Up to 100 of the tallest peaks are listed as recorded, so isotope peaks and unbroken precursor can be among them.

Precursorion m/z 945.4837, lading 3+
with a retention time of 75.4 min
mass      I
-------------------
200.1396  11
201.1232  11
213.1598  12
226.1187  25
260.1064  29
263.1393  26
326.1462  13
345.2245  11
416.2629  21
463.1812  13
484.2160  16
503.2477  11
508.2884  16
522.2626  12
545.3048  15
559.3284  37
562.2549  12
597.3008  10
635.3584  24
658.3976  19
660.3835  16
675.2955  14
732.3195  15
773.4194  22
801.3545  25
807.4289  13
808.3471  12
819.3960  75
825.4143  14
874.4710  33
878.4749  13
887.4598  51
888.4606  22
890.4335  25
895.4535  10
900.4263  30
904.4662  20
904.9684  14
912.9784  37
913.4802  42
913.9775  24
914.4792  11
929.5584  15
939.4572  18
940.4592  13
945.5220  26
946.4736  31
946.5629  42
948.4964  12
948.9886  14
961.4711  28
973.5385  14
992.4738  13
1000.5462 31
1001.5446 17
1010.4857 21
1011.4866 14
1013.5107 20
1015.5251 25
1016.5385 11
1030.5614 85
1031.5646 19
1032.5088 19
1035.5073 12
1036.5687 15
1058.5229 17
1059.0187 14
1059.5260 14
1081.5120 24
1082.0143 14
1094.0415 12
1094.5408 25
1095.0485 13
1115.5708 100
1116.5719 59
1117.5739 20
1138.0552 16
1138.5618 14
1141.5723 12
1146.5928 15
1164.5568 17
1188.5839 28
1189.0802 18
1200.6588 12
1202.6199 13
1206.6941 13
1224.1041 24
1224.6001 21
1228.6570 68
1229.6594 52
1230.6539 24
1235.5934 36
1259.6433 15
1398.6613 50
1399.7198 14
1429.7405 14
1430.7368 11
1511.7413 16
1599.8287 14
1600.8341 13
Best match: EGFEVTYLAPQSNGLIDLNDLEAAVR
Est. probability: 99%
Molecular formula: C125H196N32O43
Monoisotopic mass: 2833.4134 Da
Mass error: +5.6 ppm
Bonds covered: 14 of 25
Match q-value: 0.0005
From protein: Cysteine desulfurase IscS (iscS, Q7N224)
Neutral mass: 2833.429 Da
Annotated peaks: 345.22 [y3 +AVR] | 416.26 [y4 +A] | 545.30 [y5 +E] | 658.40 [y6 +L] | 773.42 [y7 +D] | 887.46 [y8 +N] | 1000.55 [y9 +L] | 1115.57 [y10 +D] | 1228.66 [y11 +I] | 1599.83 [y15] | 912.98 [y17++ +PQ] | 948.50 [y18++ +A] | 463.18 [b4] | 562.25 [b5 +V] | 939.46 [b8 +TYL] | 1010.49 [b9 +A] | 1235.59 [b11 +PQ] | 904.47 [y17-NH3++] | 808.35 [b7-H2O] | 992.47 [b9-H2O] | 484.22 [int. PQSNG] | 597.30 [int. PQSNGL] | 888.46 [y8 isotope] | 904.97 [y17-NH3++ isotope] | 913.48 [y17++ isotope] | 913.98 [y17++ 2nd isotope] | 914.48 [y17++ 3rd isotope] | 940.46 [b8 isotope] | 948.99 [y18++ isotope] | 1001.54 [y9 isotope] | 1011.49 [b9 isotope] | 1116.57 [y10 isotope] | 1117.57 [y10 2nd isotope] | 1229.66 [y11 isotope] | 1230.65 [y11 2nd isotope] | 1600.83 [y15 isotope]

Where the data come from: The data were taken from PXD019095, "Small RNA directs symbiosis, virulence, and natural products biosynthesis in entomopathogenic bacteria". Sampled organism(s): Photorhabdus laumondii. Proteolytic enzyme: trypsin. Mass spectrometer used: Q Exactive.